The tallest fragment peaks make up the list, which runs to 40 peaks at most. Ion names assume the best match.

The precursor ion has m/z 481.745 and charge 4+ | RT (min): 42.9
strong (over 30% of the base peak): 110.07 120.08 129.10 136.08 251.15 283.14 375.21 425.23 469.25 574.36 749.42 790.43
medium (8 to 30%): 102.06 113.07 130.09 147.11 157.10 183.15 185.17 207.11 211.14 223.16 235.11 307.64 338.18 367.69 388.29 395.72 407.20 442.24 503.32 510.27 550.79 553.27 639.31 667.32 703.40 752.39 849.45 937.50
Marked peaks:
  147.11 y1 +K
  388.29 y3 +KI
  503.32 y4 +D
  574.36 y5 +A
  703.40 y6 +E
  790.43 y7 +S
  395.72 y7 2+
  937.50 y8 +F
  469.25 y8 2+
  550.79 y9 2+ +Y
  251.15 b2 +HL
  338.18 b3 +S
  553.27 b5 +SQ
  667.32 b6 +N
  129.10 y1-H2O
  130.09 y1-NH3
  407.20 b4-H2O
  223.16 a2
  207.11 FS-CO internal
  235.11 FS internal
  102.06 imm E
  110.07 imm H
  120.08 imm F
  136.08 imm Y
Best candidate: HLSSQNR(cit)YFSEADKIK (tentative); HLSSQN(deam)RYFSEADKIK (speculative); HLSSQ(deam)NRYFSEADKIK (speculative)
From protein: Inosine-5'-monophosphate dehydrogenase 2 (IMPDH2, P12268)
Species: Homo sapiens
Neutral mass: 1922.951 Da

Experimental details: Sample: Homo sapiens. The sample: material: kidney tissue; method: LC-MS/MS, Q Exactive HF. The sample was digested using trypsin. Fragment ions were generated by HCD.